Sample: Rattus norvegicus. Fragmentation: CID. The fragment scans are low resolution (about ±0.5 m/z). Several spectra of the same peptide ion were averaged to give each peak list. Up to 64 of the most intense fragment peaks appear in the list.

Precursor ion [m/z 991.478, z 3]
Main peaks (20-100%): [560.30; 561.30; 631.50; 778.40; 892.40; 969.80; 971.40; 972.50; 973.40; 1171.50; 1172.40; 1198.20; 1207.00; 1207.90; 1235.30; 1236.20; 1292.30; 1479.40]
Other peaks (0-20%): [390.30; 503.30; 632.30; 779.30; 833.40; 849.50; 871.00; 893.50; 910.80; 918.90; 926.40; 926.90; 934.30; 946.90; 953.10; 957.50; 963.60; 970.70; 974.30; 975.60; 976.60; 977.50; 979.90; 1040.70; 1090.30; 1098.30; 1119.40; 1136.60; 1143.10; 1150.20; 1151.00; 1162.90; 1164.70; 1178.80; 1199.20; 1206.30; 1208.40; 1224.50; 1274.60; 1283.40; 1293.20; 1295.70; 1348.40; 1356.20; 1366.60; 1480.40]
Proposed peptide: LLTMEM[+15.9949]NPDYAAITQQMLNFAGLQDK (50%) / LLTM[+15.9949]EMNPDYAAITQQMLNFAGLQDK (45%)
Organism: Rattus norvegicus
Peaks accounted for for the leading candidate: 390.30 = y3 +QDK, 503.30 = y4 +L, 560.30 = y5 +G, 631.50 = y6 +A, 778.40 = y7 +F, 892.40 = y8 +N, 1136.60 = y10 +ML, 849.50 = b7, 1224.50 = b10 +PDY, 1295.70 = b11 +A, 1366.60 = b12 +A, 918.90 = b16^2+, 1098.30 = b19^2+ +MLN, 1171.50 = b20^2+ +F, 1207.00 = b21^2+ +A, 1292.30 = b23^2+ +GL, 1356.20 = b24^2+ +Q, 975.60 = b17-H2O^2+, 1198.20 = b21-H2O^2+, 1119.40 = y20^2+ or y10-NH3, 561.30 = y5 13C, 779.30 = y7 13C, 893.50 = y8 13C